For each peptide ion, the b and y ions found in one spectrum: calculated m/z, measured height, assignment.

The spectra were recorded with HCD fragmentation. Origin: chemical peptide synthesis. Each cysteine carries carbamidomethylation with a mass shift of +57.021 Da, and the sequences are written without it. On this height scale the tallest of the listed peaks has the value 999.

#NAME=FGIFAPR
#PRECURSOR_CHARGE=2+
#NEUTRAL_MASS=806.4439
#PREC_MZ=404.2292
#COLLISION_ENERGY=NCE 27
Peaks
175.119;30 = y1
205.097;160 = b2
272.172;70 = y2
302.184;40 = y5^2+
318.181;70 = b3
343.209;250 = y3
490.277;999 = y4
603.361;200 = y5
660.383;519 = y6
//

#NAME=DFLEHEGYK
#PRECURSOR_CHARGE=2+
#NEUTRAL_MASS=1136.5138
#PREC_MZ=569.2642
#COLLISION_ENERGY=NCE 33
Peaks
147.113;291 = y1
263.103;749 = b2
310.176;999 = y2
317.153;83 = y5^2+
367.198;270 = y3
376.187;125 = b3
381.674;42 = y6^2+
438.217;291 = y7^2+
496.240;333 = y4
511.751;125 = y8^2+
633.299;645 = y5
642.288;62 = b5
762.342;874 = y6
771.331;83 = b6
875.426;791 = y7
991.416;42 = b8
//

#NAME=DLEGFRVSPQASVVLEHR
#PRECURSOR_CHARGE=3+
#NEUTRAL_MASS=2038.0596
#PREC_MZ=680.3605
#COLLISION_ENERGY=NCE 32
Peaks
175.119;260 = y1
229.118;599 = b2
277.656;50 = y4^2+
312.178;529 = y2
327.190;160 = y5^2+
358.161;120 = b3
376.724;50 = y6^2+
409.214;10 = b7^2+
415.182;40 = b4
420.240;80 = y7^2+
441.220;300 = y3
452.730;40 = b8^2+
455.759;40 = y8^2+
501.256;60 = b9^2+
554.305;689 = y4
562.251;20 = b5
565.285;150 = b10^2+
568.315;120 = y10^2+
600.804;180 = b11^2+
611.831;20 = y11^2+
644.320;80 = b12^2+
653.373;999 = y5
718.352;70 = b6
739.415;30 = y13^2+
752.441;320 = y6
812.950;70 = y14^2+
817.420;100 = b7
839.473;490 = y7
841.460;509 = y15^2+
904.452;390 = b8
905.982;549 = y16^2+
910.510;350 = y8
1038.569;40 = y9
1129.564;110 = b10
1135.622;40 = y10
1200.601;60 = b11
1287.633;80 = b12
1386.701;40 = b13
//

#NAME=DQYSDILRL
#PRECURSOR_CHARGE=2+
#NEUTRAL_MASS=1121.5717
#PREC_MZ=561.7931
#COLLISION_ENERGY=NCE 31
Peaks
132.102;80 = y1
244.093;609 = b2
288.203;100 = y2
401.287;150 = y3
407.156;50 = b3
514.371;220 = y4
629.398;210 = y5
716.430;689 = y6
879.493;999 = y7
//

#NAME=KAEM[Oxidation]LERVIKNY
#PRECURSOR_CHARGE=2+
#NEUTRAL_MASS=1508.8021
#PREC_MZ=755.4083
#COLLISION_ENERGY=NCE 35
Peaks
182.081;900 = y1
200.139;999 = b2
296.124;800 = y2
329.182;500 = b3
424.219;999 = y3
437.726;400 = b7^2+
487.260;500 = b8^2+
537.303;200 = y4
543.802;400 = b9^2+
607.850;999 = b10^2+
792.473;500 = y6
874.445;300 = b7
921.515;400 = y7
973.514;300 = b8
1034.599;500 = y8
1086.598;700 = b9
1181.635;200 = y9
1214.693;200 = b10
//